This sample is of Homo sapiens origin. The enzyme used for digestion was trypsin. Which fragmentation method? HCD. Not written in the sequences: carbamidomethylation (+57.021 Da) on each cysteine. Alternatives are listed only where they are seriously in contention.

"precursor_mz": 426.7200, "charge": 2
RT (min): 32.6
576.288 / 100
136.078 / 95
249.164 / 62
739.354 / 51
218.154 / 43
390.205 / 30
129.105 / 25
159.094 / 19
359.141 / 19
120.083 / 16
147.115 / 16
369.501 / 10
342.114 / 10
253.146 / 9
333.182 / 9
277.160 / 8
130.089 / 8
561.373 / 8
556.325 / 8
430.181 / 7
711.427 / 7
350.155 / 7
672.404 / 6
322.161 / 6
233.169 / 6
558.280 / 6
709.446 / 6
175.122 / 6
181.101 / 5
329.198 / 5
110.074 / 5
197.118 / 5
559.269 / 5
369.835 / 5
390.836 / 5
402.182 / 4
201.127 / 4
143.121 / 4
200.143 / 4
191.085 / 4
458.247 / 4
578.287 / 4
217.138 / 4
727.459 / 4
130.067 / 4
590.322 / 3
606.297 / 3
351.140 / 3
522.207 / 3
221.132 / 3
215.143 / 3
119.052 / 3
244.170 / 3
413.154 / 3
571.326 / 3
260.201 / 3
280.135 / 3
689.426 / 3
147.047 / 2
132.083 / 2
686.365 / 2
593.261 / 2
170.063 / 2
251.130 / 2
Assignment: IYWGDAK (50%); else LYWGDAK (50%)
These differ only by I and L, which have the same mass.
Annotation for the first candidate: y1-H2O (129.105) | y1-NH3 (130.089) | imm Y (136.078) | y1 (147.115) | imm W (159.094) | y2-H2O (200.143) | y2-NH3 (201.127) | y2 (218.154) | a2 (249.164) | b2 (277.160) | y5-NH3(2+) (280.135) | internal YW-CO (322.161) | y3 (333.182) | internal YW (350.155) | internal WGD (359.141) | y4 (390.205) | internal WGDA (430.181) | internal YWGD (522.207) | y5-H2O (558.280) | y5 (576.288) | y6 (739.354)